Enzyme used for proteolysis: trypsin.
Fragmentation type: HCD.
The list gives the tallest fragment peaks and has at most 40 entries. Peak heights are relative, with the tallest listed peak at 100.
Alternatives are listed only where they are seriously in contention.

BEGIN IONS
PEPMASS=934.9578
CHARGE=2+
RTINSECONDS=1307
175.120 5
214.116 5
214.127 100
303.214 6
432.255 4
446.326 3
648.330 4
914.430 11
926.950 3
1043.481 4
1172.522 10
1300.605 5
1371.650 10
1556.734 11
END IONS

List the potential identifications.
GGVVNAAKEEHETDEKR (confidence 0.99)

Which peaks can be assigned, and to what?
1556.734 is y13, 914.430 is y7, 1371.650 is y11, 1172.522 is y9, 303.214 is y2, 175.120 is y1, 1300.605 is y10, 214.116 is b3, 648.330 is y5, 432.255 is y3, 1043.481 is y8